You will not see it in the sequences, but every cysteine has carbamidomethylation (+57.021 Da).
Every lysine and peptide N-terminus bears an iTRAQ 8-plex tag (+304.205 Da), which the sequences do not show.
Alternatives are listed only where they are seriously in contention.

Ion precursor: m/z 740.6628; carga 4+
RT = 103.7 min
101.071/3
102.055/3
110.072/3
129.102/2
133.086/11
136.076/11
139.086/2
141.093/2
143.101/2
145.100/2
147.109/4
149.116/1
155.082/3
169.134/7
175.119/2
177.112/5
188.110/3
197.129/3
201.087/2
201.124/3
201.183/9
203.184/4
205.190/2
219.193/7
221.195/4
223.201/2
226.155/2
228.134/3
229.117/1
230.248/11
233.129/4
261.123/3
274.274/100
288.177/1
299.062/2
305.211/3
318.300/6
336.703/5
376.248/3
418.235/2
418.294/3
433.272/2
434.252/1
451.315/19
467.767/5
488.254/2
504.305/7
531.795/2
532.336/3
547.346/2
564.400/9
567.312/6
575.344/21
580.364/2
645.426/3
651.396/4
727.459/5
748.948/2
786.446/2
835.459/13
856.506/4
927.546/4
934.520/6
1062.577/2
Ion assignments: 451.315 y1, 564.400 y2, 727.459 y3, 856.506 y4, 927.546 y5, 376.248 b1, 433.272 b2, 504.305 b3, 575.344 b4, 835.459 b6, 934.520 b7, 1062.577 b8, 547.346 a4, 101.071 immonium Q, 102.055 immonium E, 136.076 immonium Y, 305.211 whole tag
Candidates:
1) AGAAPYVQAFDSLLAGPVAEYLK, probability 99%
PTMs: only the fixed ones
Monoisotopic mass: 2958.6316 Da
Intensity explained: 31%
Source protein: Adenylyl cyclase-associated protein 1 (CAP1, Q01518)
Neutral mass: 2958.622 Da

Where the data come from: The analysed material came from Homo sapiens. Recorded for this sample: material: uterosacral ligament connective tissue. The peptides result from digestion with trypsin. For these measurements the instrument was Q Exactive.